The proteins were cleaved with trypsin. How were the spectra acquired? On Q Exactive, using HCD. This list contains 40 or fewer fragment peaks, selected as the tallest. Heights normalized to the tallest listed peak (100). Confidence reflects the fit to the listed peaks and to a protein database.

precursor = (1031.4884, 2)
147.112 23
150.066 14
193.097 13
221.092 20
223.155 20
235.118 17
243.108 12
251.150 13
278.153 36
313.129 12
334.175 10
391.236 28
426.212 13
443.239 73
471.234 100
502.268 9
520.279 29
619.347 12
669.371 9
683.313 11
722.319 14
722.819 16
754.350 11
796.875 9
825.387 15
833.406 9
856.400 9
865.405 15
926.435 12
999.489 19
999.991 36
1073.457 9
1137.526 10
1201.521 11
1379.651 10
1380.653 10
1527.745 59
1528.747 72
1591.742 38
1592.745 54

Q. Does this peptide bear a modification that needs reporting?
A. Yes (oxidation on M10).

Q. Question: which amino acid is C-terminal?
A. Lysine, i.e. K.

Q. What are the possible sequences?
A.
* GYIHPDAATM(+15.99)QNQVELMK	99%

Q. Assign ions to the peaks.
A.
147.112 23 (y1)
150.066 14 (unassigned)
193.097 13 (a2)
221.092 20 (b2)
223.155 20 (internal-IH-CO)
235.118 17 (internal-HP)
243.108 12 (internal-QN)
251.150 13 (internal-IH)
278.153 36 (y2)
313.129 12 (unassigned)
334.175 10 (b3)
391.236 28 (y3)
426.212 13 (unassigned)
443.239 73 (a4)
471.234 100 (b4)
502.268 9 (y4-H2O)
520.279 29 (y4)
619.347 12 (y5)
669.371 9 (unassigned)
683.313 11 (b6)
722.319 14 (b13²⁺)
722.819 16 (b13²⁺ isotope)
754.350 11 (b7)
796.875 9 (unassigned)
825.387 15 (b8)
833.406 9 (unassigned)
856.400 9 (unassigned)
865.405 15 (unassigned)
926.435 12 (b9)
999.489 19 (precursor-CH4SO²⁺)
999.991 36 (precursor-CH4SO²⁺ isotope)
1073.457 9 (unassigned)
1137.526 10 (b11-CH4SO)
1201.521 11 (b11)
1379.651 10 (y12)
1380.653 10 (y12 isotope)
1527.745 59 (y14-CH4SO)
1528.747 72 (y14-CH4SO isotope)
1591.742 38 (y14)
1592.745 54 (y14 isotope)

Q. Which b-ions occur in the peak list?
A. b2, b3, b4, b6, b7, b8, b9, b11 and b13.

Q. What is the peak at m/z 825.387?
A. The peak at m/z 825.387 is assigned to b8, which represents the first 8 residues (GYIHPDAA), charge 1+.

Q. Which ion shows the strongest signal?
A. Identity of m/z 471.234: b4 - the first 4 residues (GYIH), charge 1+.

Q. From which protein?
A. Extracellular solute-binding protein family 1 (Cst_c26520, L7VS50, Thermoclostridium stercorarium), residues 277 to 294.